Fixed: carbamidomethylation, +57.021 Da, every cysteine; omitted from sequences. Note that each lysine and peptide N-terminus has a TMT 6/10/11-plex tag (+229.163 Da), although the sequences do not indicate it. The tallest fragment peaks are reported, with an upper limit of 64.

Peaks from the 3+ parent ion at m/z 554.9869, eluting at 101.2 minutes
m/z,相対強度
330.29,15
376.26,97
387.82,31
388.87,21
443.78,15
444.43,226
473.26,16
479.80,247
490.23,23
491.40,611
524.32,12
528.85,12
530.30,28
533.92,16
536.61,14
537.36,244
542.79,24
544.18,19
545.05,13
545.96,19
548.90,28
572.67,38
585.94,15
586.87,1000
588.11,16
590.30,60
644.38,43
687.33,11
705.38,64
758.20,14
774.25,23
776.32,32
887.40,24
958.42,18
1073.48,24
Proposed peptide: SVNPFLADVDK
Confidence: 99%
Calculated mass: 1661.9394 Da; Error: -0.3 ppm; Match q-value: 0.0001; Source protein: Cytoskeleton-associated protein 5 (Ckap5, A2AGT5); Protein positions: 474-484; Taxon: Mus musculus
Fragment ions:
376.26	y1
387.82	b5++
444.43	b6++
479.80	b7++
491.40	y2
530.30	b3
537.36	b8++
586.87	b9++
590.30	y3
644.38	b10++
705.38	y4
774.25	b5
776.32	y5
887.40	b6
1073.48	b8

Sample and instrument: Source organism: Mus musculus. Peptides were generated by digestion with trypsin. These are CID spectra. Low-resolution MS/MS; allow 0.5 m/z on fragment masses.